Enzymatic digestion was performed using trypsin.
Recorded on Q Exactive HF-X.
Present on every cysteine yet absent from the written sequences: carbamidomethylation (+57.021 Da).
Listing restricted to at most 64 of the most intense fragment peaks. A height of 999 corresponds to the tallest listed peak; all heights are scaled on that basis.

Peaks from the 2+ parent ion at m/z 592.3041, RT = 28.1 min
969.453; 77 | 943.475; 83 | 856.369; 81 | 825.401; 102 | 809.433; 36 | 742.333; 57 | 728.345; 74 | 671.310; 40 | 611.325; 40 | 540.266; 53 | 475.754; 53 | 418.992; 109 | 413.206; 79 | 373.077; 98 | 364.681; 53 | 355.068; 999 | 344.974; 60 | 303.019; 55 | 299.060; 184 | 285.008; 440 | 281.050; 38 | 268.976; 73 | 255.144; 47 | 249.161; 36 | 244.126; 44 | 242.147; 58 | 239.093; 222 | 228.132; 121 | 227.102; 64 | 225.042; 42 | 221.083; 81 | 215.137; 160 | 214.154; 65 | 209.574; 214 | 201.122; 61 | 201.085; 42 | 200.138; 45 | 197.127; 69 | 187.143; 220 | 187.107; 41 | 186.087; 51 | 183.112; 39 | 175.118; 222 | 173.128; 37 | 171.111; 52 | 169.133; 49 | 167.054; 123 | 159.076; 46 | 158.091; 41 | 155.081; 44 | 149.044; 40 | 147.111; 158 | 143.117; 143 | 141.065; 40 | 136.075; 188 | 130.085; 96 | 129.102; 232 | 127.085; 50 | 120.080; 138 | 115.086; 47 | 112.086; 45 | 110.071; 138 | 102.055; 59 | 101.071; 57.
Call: TLLNAMNHGGR, confident
PTMs: none
Molecular formula: C48H82N18O15S
Calculated mass: 1182.5928 Da
Precursor error: +0.7 ppm
Cleavages seen: 6 of 10
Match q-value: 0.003
Order taken from the database: T1-L2, N7-G10
Matched peaks:
175.12,y1
187.14,a2
215.14,b2
110.07,Imm-H
856.37,y8
969.45,y9
197.13,b2-H2O
742.33,y7
540.27,y5
112.09,Imm-R-NH3
158.09,y1-NH3
671.31,y6